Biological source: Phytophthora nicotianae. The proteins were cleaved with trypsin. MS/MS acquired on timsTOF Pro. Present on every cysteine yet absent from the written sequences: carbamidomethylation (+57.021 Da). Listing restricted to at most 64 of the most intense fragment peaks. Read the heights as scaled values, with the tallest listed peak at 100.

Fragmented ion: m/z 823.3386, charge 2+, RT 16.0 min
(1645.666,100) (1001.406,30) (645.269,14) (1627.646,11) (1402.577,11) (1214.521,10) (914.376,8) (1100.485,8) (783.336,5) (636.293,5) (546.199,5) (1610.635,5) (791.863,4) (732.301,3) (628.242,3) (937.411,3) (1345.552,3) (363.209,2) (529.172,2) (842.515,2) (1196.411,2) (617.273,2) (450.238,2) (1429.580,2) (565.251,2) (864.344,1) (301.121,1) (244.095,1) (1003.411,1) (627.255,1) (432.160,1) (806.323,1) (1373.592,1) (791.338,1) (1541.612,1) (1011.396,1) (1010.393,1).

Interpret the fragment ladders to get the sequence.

Precursor (2+) at m/z 823.3386: neutral mass 1644.663 Da.

Stepping through the y ions from the C-terminus, beginning from water plus a proton (19.018):
y? 450.238: +431.220 = residues left unassigned
y? 565.251: +115.013 = D
y? 636.293: +71.042 = A
y? 783.336: +147.043 = M(+15.99)
y? 914.376: +131.040 = M
y? 1001.406: +87.030 = S
y? 1100.485: +99.079 = V
y? 1214.521: +114.036 = N
y? 1345.552: +131.031 = M
y? 1402.577: +57.025 = G
From the final y ion to the whole peptide (MH+): 243.09 = possibly D + Q, or E + N, or G + W (order not shown)

b series read N-terminus first; origin at a proton (1.007):
b2 244.095: +243.088 = possibly D + Q, or E + N, or G + W (order not shown)
b3 301.121: +57.026 = G
b4 432.160: +131.039 = M
b5 546.199: +114.039 = N
b6 645.269: +99.070 = V
b7 732.301: +87.032 = S
b9 1010.393: +278.092 = possibly D + Y, or F + M, or M + M(+15.99) (order not shown)

Reading, N- to C-terminus: [243.088 Da]GMNVSMM(+15.99)AD[431.220 Da] (unresolved stretches are given as masses).

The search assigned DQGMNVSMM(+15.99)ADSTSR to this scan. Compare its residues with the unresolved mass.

DQ accounts for the 243.088 gap (calc. 243.086).
STSR accounts for the 431.220 gap (calc. 431.213).
Peptide mass: 1644.654 Da (calculated).

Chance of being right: 0.95
Peak identities: 450.238 (y4), 565.251 (y5), 636.293 (y6), 783.336 (y7), 914.376 (y8), 1001.406 (y9), 1100.485 (y10), 1214.521 (y11), 1345.552 (y12), 1402.577 (y13), 244.095 (b2), 301.121 (b3), 432.160 (b4), 546.199 (b5), 645.269 (b6), 732.301 (b7), 1010.393 (b9), 937.411 (y9-CH4SO), 529.172 (b5-NH3), 627.255 (b6-H2O), 628.242 (b6-NH3), 617.273 (a6), 791.338 (prec-CH4SO^2+), 1645.666 (prec), 1011.396 (b9 M+1)